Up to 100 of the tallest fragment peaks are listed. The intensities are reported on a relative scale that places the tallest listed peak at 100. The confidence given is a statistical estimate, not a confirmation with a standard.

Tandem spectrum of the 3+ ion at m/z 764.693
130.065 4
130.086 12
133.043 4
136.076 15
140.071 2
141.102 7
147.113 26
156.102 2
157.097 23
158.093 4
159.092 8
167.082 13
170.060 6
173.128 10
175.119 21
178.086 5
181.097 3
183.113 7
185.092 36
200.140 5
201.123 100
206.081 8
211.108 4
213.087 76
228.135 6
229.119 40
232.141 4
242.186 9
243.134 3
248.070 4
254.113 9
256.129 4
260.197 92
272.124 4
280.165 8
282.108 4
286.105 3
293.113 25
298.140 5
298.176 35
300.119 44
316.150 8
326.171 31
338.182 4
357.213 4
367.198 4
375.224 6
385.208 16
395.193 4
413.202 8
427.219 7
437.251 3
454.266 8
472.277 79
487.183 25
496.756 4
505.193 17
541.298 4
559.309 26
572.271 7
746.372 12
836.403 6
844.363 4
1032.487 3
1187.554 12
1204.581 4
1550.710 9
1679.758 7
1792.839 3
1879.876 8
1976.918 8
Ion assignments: 175.12 = y1 +R, 232.14 = y2 +G, 836.40 = y7, 496.76 = y8^2+ +R, 1204.58 = y10 +PD, 1550.71 = y13 +SC(+57.02)V, 1679.76 = y14 +E, 1792.84 = y15 +L, 1879.88 = y16 +S, 1976.92 = y17 +P, 1032.49 = y18^2+ +S, 229.12 = b2 +N(+0.98)L, 316.15 = b3 +S, 413.20 = b4 +P, 158.09 = y1-17, 1187.55 = y10-17, 211.11 = b2-18, 298.14 = b3-18, 395.19 = b4-18, 201.12 = a2, 385.21 = a4, 254.11 = int SPS-18, 272.12 = int SPS, 280.17 = int LSP-18, 298.18 = int LSP, 427.22 = int PSLE, 133.04 = immonium C(cam), 136.08 = immonium Y
Assignment: N(+0.98)LSPSLESC(+57.02)VPDRGQQYQGR
Estimated confidence: 95%
Mods: deamidation on N1 and carbamidomethylation on C9; Formula: C94H150N30O35S; Measured neutral mass: 2291.057 Da; Residues whose order the peaks leave open: N1-L2, S8-V10, P11-D12, G14-Q18

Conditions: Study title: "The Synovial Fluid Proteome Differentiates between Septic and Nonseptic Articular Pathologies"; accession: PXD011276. Sampled organism(s): Equus caballus. Conditions of this sample: material: synovial fluid; health: healthy; collection: post mortem, abattoir; extract: ProteoMiner low-abundance protein enrichment, on-bead tryptic digest. The digestion used trypsin. The peptides were measured on Q Exactive.